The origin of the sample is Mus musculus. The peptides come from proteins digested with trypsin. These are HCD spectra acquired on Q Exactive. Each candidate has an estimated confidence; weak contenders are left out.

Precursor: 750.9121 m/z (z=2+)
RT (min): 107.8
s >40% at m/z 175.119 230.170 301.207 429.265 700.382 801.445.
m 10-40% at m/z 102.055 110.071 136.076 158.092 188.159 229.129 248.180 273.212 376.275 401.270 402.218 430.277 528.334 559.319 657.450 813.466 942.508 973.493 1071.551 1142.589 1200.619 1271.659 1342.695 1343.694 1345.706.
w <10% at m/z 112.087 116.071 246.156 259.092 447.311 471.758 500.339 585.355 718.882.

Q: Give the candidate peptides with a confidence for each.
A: [TMT6plex]-AQVGDLEEALAR 99%

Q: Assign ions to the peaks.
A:
| m/z | ion |
|---|---|
| 230.17 | intact tag |
| 175.12 | y1 |
| 700.38 | b5 |
| 801.45 | y7 |
| 429.27 | b2 |
| 301.21 | b1 |
| 430.28 | y4 |
| 273.21 | a1 |
| 1071.55 | b8 |
| 942.51 | b7 |
| 973.49 | y9 |
| 559.32 | y5 |
| 813.47 | b6 |
| 1142.59 | b9 |
| 102.06 | immonium E |
| 158.09 | y1-NH3 |
| 528.33 | b3 |
| 229.13 | y2-NH3 |
| 1200.62 | y11 |
| 401.27 | a2 |
| 500.34 | a3 |
| 112.09 | immonium R-NH3 |
| 259.09 | int. EE |
| 246.16 | y2 |
| 585.36 | b4 |

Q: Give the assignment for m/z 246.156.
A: m/z 246.156 = y2; the last 2 residues (AR), charge 1+.